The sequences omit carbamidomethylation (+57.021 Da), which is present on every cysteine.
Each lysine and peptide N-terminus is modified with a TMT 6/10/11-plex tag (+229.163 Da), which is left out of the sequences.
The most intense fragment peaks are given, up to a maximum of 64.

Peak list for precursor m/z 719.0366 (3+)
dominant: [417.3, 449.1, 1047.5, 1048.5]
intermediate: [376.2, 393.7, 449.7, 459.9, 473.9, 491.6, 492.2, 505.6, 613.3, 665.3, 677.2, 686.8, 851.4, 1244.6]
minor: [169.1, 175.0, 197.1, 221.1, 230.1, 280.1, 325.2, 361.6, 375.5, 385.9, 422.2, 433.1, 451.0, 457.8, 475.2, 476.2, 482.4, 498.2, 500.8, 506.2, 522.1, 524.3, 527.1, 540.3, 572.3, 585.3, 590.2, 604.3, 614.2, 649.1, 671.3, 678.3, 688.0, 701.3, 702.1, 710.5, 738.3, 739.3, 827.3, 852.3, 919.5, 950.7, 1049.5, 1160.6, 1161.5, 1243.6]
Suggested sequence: M(+15.99)YHHT(+79.97)IPVISLYSLR, very strong, 99%
Molecular formula: C93[13C]4H153N23[15N]O27PS
Calculated mass: 2154.0900 Da
Matched intensity: 36%
From protein: Alanine--glyoxylate aminotransferase (AGXT, P21549)
Residues: 259-273
Organism: Homo sapiens
Ion assignments:
| m/z | ion |
|---|---|
| 175.0 | y1 |
| 417.3 | y7-18(2+) |
| 449.1 | b5-98(2+) |
| 498.2 | b5(2+) |
| 505.6 | b6-98(2+) |
| 522.1 | b2-18 |
| 524.3 | y9(2+) |
| 671.3 | y11(2+) |
| 677.2 | b3 |
| 678.3 | b3 M+1 |
| 686.8 | parent-98(3+) |
| 738.3 | y6 |
| 851.4 | y7 |
| 852.3 | y7 M+1 |
| 1047.5 | y9 |
| 1160.6 | y10 |

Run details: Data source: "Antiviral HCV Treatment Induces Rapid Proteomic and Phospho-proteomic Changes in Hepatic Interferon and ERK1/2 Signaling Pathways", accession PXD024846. Material from Homo sapiens was analysed. Recorded on Orbitrap Fusion. Low-resolution MS/MS; allow 0.5 m/z on fragment masses.